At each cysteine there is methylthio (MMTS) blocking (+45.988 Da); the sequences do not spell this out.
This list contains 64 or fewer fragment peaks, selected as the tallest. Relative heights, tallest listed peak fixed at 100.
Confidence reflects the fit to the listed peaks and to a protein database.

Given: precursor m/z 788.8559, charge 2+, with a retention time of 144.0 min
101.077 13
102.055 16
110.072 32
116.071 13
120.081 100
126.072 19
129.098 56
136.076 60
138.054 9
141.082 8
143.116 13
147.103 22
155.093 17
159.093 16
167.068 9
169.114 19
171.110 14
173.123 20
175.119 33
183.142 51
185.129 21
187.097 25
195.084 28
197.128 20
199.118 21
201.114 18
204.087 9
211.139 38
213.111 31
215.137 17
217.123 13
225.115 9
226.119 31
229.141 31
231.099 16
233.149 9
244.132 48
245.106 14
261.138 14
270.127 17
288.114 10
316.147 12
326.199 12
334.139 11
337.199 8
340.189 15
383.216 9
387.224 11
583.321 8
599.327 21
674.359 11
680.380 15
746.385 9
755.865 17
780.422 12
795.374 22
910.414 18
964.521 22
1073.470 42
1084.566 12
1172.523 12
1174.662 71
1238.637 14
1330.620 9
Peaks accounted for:
102.055	a1
120.081	imm. F
136.076	imm. Y
175.119	y1
334.139	b3
795.374	y6
910.414	y7
1073.470	y8
1172.523	y9
Putative peptide: EGFAVYDFFNPDR, probability 99%
Elemental formula: C74H97N17O22
Calculated mass: 1575.6994 Da
Bond coverage: 6 of 12
Precursor neutral mass: 1575.697 Da
Residues the ladder does not order: E1-F3, F8-D12

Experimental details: Sampled organism(s): Campylobacter jejuni subsp. jejuni 81116. The sample: strain: 81116; genome: CP000814; material: cells; extract: periplasmic proteins (osmotic shock, TCA precipitation); medium: BHI with 5% fetal bovine serum; time: 16-18 h; setting: microaerobic, 37 °C. Digestion protease: trypsin. These spectra were measured on Q Exactive.